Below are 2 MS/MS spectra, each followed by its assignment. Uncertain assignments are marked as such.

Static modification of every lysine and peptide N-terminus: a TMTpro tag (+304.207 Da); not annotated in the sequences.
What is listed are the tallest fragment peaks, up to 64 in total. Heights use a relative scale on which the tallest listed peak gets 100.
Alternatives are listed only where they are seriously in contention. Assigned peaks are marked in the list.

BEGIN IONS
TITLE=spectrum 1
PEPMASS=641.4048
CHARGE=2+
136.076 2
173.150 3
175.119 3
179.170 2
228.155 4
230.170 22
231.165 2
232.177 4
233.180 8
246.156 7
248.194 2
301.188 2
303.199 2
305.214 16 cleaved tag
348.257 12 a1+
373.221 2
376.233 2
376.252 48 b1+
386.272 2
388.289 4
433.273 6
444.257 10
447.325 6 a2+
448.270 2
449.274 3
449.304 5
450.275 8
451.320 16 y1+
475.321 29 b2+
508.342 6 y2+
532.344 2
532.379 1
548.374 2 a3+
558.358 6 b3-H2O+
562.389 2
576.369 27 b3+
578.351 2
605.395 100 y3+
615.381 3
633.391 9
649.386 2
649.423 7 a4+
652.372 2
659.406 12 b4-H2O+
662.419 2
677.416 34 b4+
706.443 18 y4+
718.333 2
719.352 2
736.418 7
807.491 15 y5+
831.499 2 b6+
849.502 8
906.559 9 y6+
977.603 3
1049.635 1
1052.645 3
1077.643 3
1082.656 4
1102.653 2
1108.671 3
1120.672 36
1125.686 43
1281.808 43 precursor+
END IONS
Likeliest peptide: AVTTPGK (highly likely)
Error: +0.1 ppm
Protein match: Nucleolin (NCL, P19338)
Residues: 103-109

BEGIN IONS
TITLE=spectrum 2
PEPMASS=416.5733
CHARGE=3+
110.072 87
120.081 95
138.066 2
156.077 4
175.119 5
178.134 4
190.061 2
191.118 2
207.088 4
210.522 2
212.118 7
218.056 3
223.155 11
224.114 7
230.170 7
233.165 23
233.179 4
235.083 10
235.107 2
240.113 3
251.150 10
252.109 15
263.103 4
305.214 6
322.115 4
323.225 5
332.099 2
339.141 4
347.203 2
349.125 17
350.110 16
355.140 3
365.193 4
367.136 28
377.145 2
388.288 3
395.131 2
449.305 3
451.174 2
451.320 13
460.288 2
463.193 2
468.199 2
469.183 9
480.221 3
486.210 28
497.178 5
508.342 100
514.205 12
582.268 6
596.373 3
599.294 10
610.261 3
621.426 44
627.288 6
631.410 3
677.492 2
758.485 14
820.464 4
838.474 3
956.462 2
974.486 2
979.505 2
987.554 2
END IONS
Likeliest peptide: none found

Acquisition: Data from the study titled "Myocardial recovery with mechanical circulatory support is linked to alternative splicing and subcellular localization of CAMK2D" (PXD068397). Source organism: Homo sapiens. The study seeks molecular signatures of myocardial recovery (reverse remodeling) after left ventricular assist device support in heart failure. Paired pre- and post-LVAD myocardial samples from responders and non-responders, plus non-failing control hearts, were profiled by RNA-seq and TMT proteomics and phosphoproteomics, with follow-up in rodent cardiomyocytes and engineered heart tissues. The digest was prepared with trypsin. Spectra from Q Exactive HF-X. Where isotope peaks gave a fragment's charge, it was converted to its singly charged m/z.